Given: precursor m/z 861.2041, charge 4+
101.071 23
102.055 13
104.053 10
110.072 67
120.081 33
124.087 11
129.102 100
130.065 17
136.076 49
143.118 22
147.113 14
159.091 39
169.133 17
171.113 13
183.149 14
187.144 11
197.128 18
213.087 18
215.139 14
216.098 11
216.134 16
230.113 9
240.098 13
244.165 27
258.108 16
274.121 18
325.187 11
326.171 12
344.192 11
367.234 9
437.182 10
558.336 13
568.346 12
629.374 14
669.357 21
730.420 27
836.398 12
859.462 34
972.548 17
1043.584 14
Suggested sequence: KSQPDLPISKIDQWLEQYTQAIETAGRTPK (90%)
Modifications: none | Elemental formula: C153H245N41O49 | Theoretical neutral mass: 3440.7940 Da | Backbone bonds with an ion: 11 of 29 | Protein: Lymphocyte-specific protein 1 (LSP1, P33241) | Position in protein: 217-246 | Organism: Homo sapiens | Precursor neutral mass: 3440.787 Da
Fragment annotation: [(101.071, "Imm-Q"), (102.055, "Imm-E"), (129.102, "y1-H2O"), (136.076, "Imm-Y"), (147.113, "y1"), (159.091, "Imm-W"), (216.134, "b2"), (230.113, "int TAG"), (244.165, "y2"), (326.171, "int PDL"), (344.192, "b3"), (558.336, "y5"), (629.374, "y6"), (669.357, "b6"), (730.420, "y7"), (859.462, "y8"), (972.548, "y9"), (1043.584, "y10")]

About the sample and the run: This sample is of Homo sapiens origin. Nuclear protein extracts of untreated PBMCs, split into four fractions, digested and analysed by LC-MS/MS on a Q Exactive high-resolution mass spectrometer. Recorded for this sample: material: peripheral blood mononuclear cells; treatment: untreated control; extract: nuclear proteins; method: Q Exactive LC-MS/MS. Enzyme: trypsin. The spectra were recorded with HCD fragmentation.